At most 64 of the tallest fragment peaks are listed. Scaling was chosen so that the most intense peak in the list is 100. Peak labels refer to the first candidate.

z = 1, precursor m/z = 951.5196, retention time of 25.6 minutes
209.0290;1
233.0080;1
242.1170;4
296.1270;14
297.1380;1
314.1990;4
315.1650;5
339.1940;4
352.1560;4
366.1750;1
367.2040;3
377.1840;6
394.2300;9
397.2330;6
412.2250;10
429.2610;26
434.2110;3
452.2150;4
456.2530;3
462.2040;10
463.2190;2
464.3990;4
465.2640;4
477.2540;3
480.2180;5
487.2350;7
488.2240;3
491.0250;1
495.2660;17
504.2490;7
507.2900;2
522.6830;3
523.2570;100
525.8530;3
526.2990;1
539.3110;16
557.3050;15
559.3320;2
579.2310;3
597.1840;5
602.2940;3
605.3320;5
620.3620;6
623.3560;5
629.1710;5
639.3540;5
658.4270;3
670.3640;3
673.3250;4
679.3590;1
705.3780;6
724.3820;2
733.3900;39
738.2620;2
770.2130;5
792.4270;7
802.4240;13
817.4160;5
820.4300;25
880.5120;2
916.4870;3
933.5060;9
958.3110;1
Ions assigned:
523.2570,b(5)
733.3900,b(7)
429.2610,y(4)
820.4300,b(8)
495.2660,a(5)
539.3110,y(5)-H2O
557.3050,y(5)
296.1270,b(3)
802.4240,b(8)-H2O
933.5060,p-H2O
792.4270,a(8)
377.1840,b(4)-H2O
315.1650,int SVQ
639.3540,y(6)-NH3
452.2150,int HSVQ
339.1940,int QPL
314.1990,y(3)-H2O
602.2940,b(6)-H2O
880.5120,y(8)
Likeliest peptide: AHSVQPLSL
Match confidence: 0.99
Modified residues: none
Theoretical neutral mass: 950.5185 Da
Mass error: -6.5 ppm
From protein: Deoxyribonuclease-1-like 1 (DNASE1L1, P49184)
Residues: 277-285
Organism: Homo sapiens
Measured neutral mass: 950.512 Da
Residues whose order the peaks leave open: H2-S3, P6-L7

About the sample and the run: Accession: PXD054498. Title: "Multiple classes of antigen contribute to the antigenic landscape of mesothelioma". The origin of the sample is Homo sapiens. Sample details: material: pleural effusion cells; clinical group: epithelioid malignant pleural mesothelioma; extract: HLA class I peptides (W6/32 immunoprecipitation). Data were acquired on peptides that had not been treated with a protease. Measured on Bruker Daltonics timsTOF series.